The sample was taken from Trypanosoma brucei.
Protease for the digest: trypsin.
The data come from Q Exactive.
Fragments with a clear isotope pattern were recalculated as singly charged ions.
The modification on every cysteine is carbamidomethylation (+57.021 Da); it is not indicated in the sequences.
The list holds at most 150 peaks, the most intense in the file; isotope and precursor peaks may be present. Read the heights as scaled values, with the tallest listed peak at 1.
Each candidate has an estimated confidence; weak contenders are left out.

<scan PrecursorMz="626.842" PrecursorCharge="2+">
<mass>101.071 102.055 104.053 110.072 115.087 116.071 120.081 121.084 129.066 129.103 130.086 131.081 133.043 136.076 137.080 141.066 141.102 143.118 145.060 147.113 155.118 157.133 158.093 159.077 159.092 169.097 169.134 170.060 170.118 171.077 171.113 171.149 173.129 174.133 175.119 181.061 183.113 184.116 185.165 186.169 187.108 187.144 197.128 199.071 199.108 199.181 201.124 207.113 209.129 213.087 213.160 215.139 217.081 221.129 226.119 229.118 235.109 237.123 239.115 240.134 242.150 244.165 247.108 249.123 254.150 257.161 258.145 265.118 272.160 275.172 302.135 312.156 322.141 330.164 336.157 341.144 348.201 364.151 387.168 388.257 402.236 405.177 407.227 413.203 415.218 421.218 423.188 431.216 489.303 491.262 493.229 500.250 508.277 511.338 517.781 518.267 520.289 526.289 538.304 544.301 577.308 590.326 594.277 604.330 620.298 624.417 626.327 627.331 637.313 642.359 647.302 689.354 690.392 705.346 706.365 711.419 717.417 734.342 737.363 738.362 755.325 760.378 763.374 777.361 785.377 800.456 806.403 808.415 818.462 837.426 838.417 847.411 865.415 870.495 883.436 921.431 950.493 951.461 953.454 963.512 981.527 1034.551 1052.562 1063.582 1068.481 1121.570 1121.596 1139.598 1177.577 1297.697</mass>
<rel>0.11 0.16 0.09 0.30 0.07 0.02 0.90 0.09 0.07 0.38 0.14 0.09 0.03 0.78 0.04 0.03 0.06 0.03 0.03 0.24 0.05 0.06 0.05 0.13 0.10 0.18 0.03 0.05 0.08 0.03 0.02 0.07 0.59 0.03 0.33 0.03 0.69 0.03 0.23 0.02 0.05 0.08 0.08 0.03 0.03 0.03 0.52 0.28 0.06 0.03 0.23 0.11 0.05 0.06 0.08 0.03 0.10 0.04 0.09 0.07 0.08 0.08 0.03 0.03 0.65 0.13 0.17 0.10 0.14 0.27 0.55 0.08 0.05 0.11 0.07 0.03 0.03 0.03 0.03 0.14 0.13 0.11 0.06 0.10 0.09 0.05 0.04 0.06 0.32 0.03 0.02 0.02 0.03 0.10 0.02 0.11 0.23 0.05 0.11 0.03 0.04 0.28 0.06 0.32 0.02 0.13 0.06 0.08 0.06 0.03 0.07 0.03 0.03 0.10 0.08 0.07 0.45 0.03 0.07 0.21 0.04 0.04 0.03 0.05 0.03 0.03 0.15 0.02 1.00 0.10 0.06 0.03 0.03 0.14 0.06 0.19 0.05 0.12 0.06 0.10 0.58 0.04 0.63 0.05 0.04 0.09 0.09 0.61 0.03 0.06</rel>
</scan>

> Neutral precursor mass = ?
Neutral mass: 1251.669 Da; formula: (m/z − 1.00728) × 2.

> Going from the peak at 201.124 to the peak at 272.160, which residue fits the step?
The distance between the peaks is 71.036, which fits the residue mass of alanine (A), 71.037.

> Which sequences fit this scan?
1) ISAYTLDTIQK, 0.99

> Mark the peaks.
101.071 -> immonium Q, 129.103 -> y1-H2O, 130.086 -> y1-NH3, 131.081 -> internal SA-CO, 136.076 -> immonium Y, 137.080 -> immonium Y M+1, 141.066 -> internal SA-H2O, 147.113 -> y1, 159.077 -> internal SA, 173.129 -> a2, 174.133 -> a2 M+1, 183.113 -> b2-H2O, 184.116 -> b2-H2O M+1, 187.144 -> internal TL-CO, 197.128 -> internal TL-H2O, 199.071 -> internal DT-H2O, 201.124 -> b2, 207.113 -> internal AY-CO, 215.139 -> internal TL, 217.081 -> internal DT, 229.118 -> internal LD, 235.109 -> internal AY, 237.123 -> internal YT-CO, 242.150 -> internal IQ, 244.165 -> a3, 247.108 -> internal YT-H2O, 254.150 -> b3-H2O, 257.161 -> y2-H2O, 258.145 -> y2-NH3, 265.118 -> internal YT, 272.160 -> b3, 275.172 -> y2, 312.156 -> internal TLD-H2O, 322.141 -> internal SAY, 330.164 -> internal TLD, 336.157 -> internal AYT, 388.257 -> y3, 423.188 -> internal SAYT, 431.216 -> internal TLDT, 489.303 -> y4, 491.262 -> y8²⁺, 493.229 -> internal YTLD, 517.781 -> y9-H2O²⁺, 518.267 -> b5-H2O, 604.330 -> y5, 717.417 -> y6, 800.456 -> y7-H2O, 818.462 -> y7, 963.512 -> y8-H2O, 981.527 -> y8, 1034.551 -> y9-H2O, 1052.562 -> y9, 1139.598 -> y10

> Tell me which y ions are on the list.
y1, y2, y3, y4, y5, y6, y7, y8, y9 and y10.

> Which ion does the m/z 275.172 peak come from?
Peak at m/z 275.172, assigned y2: the last 2 residues (QK), charge 1+.

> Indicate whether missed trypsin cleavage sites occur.
No missed sites.

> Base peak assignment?
m/z 818.462: y7, the last 7 residues (TLDTIQK), charge 1+.